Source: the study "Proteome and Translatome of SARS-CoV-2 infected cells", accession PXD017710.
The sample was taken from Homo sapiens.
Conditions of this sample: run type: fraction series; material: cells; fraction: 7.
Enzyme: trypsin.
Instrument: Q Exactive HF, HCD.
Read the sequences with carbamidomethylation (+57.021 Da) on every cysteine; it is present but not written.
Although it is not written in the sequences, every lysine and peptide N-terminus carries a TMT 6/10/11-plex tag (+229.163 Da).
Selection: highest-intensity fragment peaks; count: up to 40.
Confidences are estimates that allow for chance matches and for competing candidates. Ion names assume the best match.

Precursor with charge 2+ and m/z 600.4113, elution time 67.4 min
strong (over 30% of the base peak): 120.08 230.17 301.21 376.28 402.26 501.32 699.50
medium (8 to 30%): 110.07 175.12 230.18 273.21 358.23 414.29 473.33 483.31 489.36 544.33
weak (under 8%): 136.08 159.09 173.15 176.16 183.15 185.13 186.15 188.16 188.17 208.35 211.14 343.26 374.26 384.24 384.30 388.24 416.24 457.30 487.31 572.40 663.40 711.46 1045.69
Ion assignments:
376.28,y1 +K
489.36,y2 +I
699.50,y4 +PI
301.21,b1 +A
402.26,b2 +T
501.32,b3 +V
711.46,b5 +PI
384.24,b2-18
483.31,b3-18
273.21,a1
374.26,a2
473.33,a3
183.15,PI-28 internal
211.14,PI internal
230.17,tag ion
Match: ATVPIIK
Reliability: 0.95
Could also be: none found
Chemical formula: C51[13C]8H104N10[15N]2O13
Calculated mass: 1198.8055 Da
Mass error: +2.1 ppm
Bonds covered: 5 of 6
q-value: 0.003